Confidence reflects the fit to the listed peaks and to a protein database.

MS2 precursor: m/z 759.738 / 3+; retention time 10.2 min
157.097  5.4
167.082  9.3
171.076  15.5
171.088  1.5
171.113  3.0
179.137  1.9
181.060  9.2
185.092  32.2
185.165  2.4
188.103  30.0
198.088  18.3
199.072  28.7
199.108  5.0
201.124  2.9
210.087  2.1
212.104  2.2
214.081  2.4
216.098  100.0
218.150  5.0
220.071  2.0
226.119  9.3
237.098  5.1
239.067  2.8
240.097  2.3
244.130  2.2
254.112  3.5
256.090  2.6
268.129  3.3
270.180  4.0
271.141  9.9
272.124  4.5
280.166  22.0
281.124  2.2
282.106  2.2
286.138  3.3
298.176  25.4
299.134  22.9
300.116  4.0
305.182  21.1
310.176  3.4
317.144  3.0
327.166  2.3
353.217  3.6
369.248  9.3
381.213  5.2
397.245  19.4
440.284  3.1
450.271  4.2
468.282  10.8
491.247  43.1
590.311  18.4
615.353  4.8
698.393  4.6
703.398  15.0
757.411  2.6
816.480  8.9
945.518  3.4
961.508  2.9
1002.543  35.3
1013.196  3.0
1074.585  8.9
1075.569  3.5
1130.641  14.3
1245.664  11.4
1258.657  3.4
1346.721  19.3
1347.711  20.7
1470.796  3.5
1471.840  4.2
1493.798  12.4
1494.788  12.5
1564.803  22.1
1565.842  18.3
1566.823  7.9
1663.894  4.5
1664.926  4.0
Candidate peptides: {"NTTPSIVAFTDKGEILVGESAK": "high"}
Theoretical neutral mass: 2276.1900 Da | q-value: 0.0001 | From protein: Chaperone protein DnaK (dnaK, P55994) | Position in protein: 34-55 | Species: Helicobacter pylori | Measured neutral mass: 2276.192 Da
Identified fragments: int. VG = 157.097; int. PS-H2O = 167.082; int. VA = 171.113; int. PS = 185.092; a2+ = 188.103; b2-H2O+ = 198.088; b2-NH3+ = 199.072; int. TP = 199.108; y2-NH3+ = 201.124; b2+ = 216.098; y2+ = 218.150; int. DK = 244.130; int. TPS-H2O = 268.129; int. LVG = 270.180; int. PSI-H2O = 280.166; int. TPS = 286.138; int. PSI = 298.176; b3-H2O+ = 299.134; b3-NH3+ = 300.116; y3+ = 305.182; b3+ = 317.144; int. PSIV = 397.245; int. PSIVA = 468.282; y5+ = 491.247; y6+ = 590.311; int. PSIVAF = 615.353; y7+ = 703.398; y8+ = 816.480; y9+ = 945.518; y10+ = 1002.543; y11+ = 1130.641; y12+ = 1245.664; y13+ = 1346.721; y14+ = 1493.798; y15+ = 1564.803; y16+ = 1663.894

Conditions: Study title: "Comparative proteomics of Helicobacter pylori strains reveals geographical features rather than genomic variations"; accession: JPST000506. Sample conditions: organism: Helicobacter pylori. Proteolytic enzyme: trypsin.